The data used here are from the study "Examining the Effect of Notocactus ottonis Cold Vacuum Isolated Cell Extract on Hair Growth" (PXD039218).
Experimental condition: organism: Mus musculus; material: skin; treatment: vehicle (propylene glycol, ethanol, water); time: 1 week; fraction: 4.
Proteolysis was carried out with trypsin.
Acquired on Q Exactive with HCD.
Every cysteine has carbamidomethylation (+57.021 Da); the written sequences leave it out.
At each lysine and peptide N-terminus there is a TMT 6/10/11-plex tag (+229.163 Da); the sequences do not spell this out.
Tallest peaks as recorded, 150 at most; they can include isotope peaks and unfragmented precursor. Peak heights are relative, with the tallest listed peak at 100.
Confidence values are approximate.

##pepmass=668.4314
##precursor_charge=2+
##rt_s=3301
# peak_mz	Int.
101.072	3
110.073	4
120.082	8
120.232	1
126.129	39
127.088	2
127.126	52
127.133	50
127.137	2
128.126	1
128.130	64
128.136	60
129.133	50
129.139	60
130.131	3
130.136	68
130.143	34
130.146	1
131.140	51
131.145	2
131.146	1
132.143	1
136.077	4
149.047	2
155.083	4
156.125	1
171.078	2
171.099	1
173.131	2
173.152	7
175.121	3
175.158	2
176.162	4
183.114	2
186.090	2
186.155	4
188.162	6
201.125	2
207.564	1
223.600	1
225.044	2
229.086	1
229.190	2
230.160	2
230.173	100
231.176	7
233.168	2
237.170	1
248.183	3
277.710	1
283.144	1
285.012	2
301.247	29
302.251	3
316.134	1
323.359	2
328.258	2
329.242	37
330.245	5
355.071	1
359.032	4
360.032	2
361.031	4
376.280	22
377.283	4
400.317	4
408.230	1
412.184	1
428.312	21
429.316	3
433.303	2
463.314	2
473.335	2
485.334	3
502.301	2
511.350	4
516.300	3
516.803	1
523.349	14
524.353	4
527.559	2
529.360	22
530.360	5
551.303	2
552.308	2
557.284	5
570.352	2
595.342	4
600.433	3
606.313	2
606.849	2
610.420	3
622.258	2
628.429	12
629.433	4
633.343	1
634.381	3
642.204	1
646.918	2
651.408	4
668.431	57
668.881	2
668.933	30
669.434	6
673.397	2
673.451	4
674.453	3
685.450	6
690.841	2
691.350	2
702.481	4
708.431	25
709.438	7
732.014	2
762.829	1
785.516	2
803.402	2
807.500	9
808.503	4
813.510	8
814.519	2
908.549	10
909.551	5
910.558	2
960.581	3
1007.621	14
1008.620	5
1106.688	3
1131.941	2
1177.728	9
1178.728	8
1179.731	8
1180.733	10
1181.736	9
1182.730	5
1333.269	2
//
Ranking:
- VVTVGQFK, probability 0.99
Modified residues: only the fixed ones
Chemical formula: C57[13C]8H108N12[15N]2O15
Theoretical neutral mass: 1334.8328 Da
Precursor mass error: +11.6 ppm
Explained intensity: 84%
Cleavages seen: 7 of 7
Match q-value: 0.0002
Protein: Vacuolar protein sorting-associated protein 29 (Vps29, Q9QZ88)
Protein positions: 74-81
Observed mass: 1334.848 Da
Stretches of unproven order: none
Fragment matches:
y1 376.280
y2 523.349
y3 651.408
y4 708.431
y5 807.500
y6 908.549
y7 1007.621
b1 329.242
b2 428.312
b3 529.360
b4 628.429
b5 685.450
b6 813.510
b7 960.581
y3-NH3 634.381
b3-H2O 511.350
b4-H2O 610.420
a1 301.247
a2 400.317
a4 600.433
a6 785.516
p++ 668.431
internal-VT-CO 173.131
internal-VT-H2O 183.114
internal-GQ 186.090
internal-VT 201.125
Q immonium 101.072
F immonium 120.082
intact tag 230.173
reporter ion 126.129
reporter ion 127.126
reporter ion 127.133
reporter ion 127.137
reporter ion 128.126
reporter ion 128.130
reporter ion 128.136
reporter ion 129.133
reporter ion 129.139
reporter ion 130.131
reporter ion 130.136
reporter ion 130.143
reporter ion 130.146
reporter ion 131.140
reporter ion 131.145
reporter ion 131.146
reporter ion 13C 132.143
intact tag 13C 231.176
a1 13C 302.251
b1 13C 330.245
y1 13C 377.283
b2 13C 429.316
y2 13C 524.353
b3 13C 530.360
b4 13C 629.433
p++ 13C 668.933
p++ 13C2 669.434
y4 13C 709.438
y5 13C 808.503
b6 13C 814.519
y6 13C 909.551
y6 13C2 910.558
y7 13C 1008.620